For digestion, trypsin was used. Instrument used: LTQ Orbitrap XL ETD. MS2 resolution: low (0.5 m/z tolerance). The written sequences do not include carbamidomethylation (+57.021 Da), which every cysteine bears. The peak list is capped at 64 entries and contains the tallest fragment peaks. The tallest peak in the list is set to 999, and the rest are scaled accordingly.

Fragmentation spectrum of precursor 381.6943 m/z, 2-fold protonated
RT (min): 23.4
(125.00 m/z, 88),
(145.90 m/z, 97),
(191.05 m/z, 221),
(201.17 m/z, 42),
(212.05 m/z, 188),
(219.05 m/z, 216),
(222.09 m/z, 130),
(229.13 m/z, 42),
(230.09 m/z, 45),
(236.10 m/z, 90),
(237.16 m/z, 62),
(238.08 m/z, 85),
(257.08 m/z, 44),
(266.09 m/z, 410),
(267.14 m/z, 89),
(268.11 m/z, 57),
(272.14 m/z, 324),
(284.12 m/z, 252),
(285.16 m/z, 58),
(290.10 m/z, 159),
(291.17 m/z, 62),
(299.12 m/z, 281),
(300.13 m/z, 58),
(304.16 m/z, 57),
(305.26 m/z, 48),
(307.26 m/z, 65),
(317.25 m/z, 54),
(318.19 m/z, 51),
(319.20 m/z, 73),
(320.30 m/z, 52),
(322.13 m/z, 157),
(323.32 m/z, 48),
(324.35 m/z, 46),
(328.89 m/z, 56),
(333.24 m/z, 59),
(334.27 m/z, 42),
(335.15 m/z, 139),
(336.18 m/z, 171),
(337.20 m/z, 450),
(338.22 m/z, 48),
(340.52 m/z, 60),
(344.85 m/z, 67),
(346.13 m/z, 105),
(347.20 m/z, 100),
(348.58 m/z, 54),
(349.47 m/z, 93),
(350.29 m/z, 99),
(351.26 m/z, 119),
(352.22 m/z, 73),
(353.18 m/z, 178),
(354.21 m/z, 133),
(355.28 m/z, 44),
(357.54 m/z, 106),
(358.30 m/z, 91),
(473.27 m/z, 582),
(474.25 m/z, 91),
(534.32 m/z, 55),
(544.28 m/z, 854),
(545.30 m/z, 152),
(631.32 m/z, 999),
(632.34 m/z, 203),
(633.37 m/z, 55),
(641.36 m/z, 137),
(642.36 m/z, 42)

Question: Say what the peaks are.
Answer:
mz,ion
631.32,y7
544.28,y6
473.27,y5
272.14,b3-H2O
191.05,a2
219.05,b2
632.34,y7 isotope
290.10,b3

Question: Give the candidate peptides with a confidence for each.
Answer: {"MSAPSAAK": "99%"}

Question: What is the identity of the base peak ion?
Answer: Peak at m/z 631.32, assigned y7: the last 7 residues (SAPSAAK), charge 1+.

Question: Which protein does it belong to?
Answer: Trans-sialidase (C4B63_26g280, A0A2V2VDU1), residues 223 to 230.

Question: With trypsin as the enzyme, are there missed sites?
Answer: No, none.